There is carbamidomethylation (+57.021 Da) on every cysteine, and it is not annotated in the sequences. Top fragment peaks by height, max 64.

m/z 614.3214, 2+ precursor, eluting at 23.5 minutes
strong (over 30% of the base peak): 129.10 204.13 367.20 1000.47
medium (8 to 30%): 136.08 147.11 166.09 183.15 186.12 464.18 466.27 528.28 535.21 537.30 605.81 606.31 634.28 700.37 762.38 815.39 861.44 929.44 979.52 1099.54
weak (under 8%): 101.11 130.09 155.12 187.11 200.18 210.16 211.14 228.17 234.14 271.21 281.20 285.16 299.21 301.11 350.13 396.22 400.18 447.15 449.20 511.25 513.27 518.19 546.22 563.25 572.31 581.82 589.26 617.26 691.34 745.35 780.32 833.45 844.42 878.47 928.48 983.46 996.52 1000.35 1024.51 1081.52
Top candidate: KVANDYAVYGK (99%)
Modified residues: none; Calculated mass: 1226.6295 Da; Mass error: -1.1 ppm; Matched intensity: 84%; Observed mass: 1226.628 Da
Annotated peaks: 129.10: y1-H2O | 1000.47: y9 | 367.20: y3 | 204.13: y2 | 861.44: b8 | 1099.54: y10 | 136.08: immonium Y | 147.11: y1 | 762.38: b7 | 929.44: y8 | 700.37: y6 | 466.27: y4 | 815.39: y7 | 186.12: y2-H2O | 537.30: y5 | 464.18: internal ANDY | 606.31: precursor-NH3^2 isotope | 605.81: precursor-NH3^2 | 528.28: b5 | 101.11: a1 | 130.09: y1-NH3 | 1024.51: b9 | 228.17: b2 | 187.11: y2-NH3 | 833.45: a8 | 211.14: b2-NH3 | 210.16: b2-H2O | 691.34: b6 | 200.18: a2 | 301.11: internal AND | 745.35: b7-NH3 | 299.21: b3 | 844.42: b8-NH3 | 400.18: internal VAND | 449.20: internal DYAV | 511.25: b5-NH3 | 271.21: a3 | 1081.52: b10 | 281.20: b3-H2O | 396.22: b4-NH3 | 996.52: a9 | 285.16: internal VAN | 350.13: internal DYA

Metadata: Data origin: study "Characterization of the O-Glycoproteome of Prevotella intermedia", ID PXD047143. Taxonomy: Prevotella intermedia ATCC 25611 = DSM 20706. Conditions of this sample: strain: ATCC 25611. Digestion protease: trypsin. The spectra were recorded on Orbitrap Fusion Lumos.